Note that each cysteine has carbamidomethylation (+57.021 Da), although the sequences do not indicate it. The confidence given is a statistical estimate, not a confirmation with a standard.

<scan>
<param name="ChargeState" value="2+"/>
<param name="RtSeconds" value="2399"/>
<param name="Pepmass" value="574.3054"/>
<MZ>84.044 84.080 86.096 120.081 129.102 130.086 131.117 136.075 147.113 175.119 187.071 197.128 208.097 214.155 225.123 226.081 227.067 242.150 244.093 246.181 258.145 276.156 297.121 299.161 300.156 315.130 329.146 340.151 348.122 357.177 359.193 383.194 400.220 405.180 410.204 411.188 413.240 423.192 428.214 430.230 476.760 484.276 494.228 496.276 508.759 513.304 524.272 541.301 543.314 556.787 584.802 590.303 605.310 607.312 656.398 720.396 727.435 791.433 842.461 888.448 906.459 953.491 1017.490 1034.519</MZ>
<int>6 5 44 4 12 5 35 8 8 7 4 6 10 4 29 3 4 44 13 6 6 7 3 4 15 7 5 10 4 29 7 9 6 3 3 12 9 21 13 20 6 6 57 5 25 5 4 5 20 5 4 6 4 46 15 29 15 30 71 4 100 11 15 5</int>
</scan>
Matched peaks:
147.113: y1+
276.156: y2+
423.192: y3+
494.228: y4+
607.312: y5+
720.396: y6+
791.433: y7+
906.459: y8+
1034.519: y9+
242.150: b2+
357.177: b3+
428.214: b4+
541.301: b5+
129.102: y1-H2O+
130.086: y1-NH3+
258.145: y2-H2O+
359.193: y3-CH4SO+
405.180: y3-H2O+
430.230: y4-CH4SO+
543.314: y5-CH4SO+
656.398: y6-CH4SO+
727.435: y7-CH4SO+
842.461: y8-CH4SO+
888.448: y8-H2O+
1017.490: y9-NH3+
508.759: y9-H2O++
225.123: b2-NH3+
340.151: b3-NH3+
410.204: b4-H2O+
411.188: b4-NH3+
524.272: b5-NH3+
214.155: a2+
400.220: a4+
513.304: a5+
187.071: int DA
244.093: int QD
300.156: int DAL
315.130: int QDA
348.122: int AM(+15.99)E
413.240: int DALI
84.044: E-H2O immonium
84.080: K-NH3 immonium
86.096: L/I immonium
Sequence: LQDALIAM(+15.99)EK
Confidence: 0.99
Modifications: oxidation on M8 | Elemental formula: C49H86N12O17S | Calculated mass: 1146.5955 Da | Share of listed intensity explained: 84% | Cleavages seen: 9 of 9 | Source protein: Glucose-6-phosphate isomerase (KIW84_022096, A0A9D5BAR9) | Residues: 114-123 | Organism: Pisum sativum | Neutral mass: 1146.596 Da | Stretches of unproven order: none

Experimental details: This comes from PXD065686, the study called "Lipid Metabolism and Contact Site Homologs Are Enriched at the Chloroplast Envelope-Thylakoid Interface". Sample source (organism): Lathyrus oleraceus. Proteins were digested with trypsin. Measured on Orbitrap Eclipse.